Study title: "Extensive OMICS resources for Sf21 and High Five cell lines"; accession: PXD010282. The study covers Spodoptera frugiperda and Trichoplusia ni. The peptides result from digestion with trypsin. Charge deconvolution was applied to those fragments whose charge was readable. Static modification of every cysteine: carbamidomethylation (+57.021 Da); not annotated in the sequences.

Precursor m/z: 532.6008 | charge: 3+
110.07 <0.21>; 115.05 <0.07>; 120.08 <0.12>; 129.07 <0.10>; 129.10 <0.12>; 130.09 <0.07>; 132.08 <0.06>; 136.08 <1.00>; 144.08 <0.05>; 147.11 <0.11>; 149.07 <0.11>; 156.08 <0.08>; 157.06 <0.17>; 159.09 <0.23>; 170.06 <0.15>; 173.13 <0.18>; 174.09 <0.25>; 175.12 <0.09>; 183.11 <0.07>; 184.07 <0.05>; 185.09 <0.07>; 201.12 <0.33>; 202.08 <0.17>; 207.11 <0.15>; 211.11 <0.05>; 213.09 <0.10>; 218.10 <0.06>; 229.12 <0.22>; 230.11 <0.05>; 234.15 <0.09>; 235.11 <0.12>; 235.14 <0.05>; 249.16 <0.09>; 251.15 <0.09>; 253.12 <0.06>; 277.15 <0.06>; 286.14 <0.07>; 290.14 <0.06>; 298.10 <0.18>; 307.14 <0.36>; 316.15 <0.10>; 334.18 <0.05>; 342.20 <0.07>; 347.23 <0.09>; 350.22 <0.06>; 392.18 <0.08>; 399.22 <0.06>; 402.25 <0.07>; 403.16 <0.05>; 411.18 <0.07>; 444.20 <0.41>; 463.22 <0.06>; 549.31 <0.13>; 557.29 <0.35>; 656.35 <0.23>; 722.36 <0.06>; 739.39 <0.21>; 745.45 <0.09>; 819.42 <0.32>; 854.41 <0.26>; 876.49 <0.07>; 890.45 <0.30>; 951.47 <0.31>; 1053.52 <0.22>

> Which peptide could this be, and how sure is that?
NSLDLYAYVLHCK (99%)

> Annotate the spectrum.
147.11 (y1); 307.14 (y2); 444.20 (y3); 557.29 (y4); 656.35 (y5); 819.42 (y6); 890.45 (y7); 1053.52 (y8); 202.08 (b2); 129.10 (y1-H2O); 130.09 (y1-NH3); 184.07 (b2-H2O); 174.09 (a2); 173.13 (SL-CO internal); 183.11 (SL-H2O internal); 201.12 (SL internal); 207.11 (YA-CO internal); 229.12 (LD internal); 235.11 (YA internal); 249.16 (LY-CO internal); 251.15 (LH internal); 277.15 (LY internal); 298.10 (HC internal); 316.15 (SLD internal); 334.18 (AYV internal); 342.20 (LDL internal); 350.22 (VLH internal); 392.18 (DLY internal); 411.18 (LHC internal); 463.22 (DLYA internal); 110.07 (imm H); 136.08 (imm Y)

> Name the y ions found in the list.
y1, y2, y3, y4, y5, y6, y7 and y8.

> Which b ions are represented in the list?
b2.

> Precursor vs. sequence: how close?
Using the theoretical m/z of 532.6011, one obtains an error of -0.5 ppm.

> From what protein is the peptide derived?
Isocitrate dehydrogenase [NAD] subunit gamma, mitochondrial (LOC118280357, A0A9R0DJ47, Spodoptera frugiperda), residues 139 to 151; the same sequence is also encoded elsewhere (other genes: 1).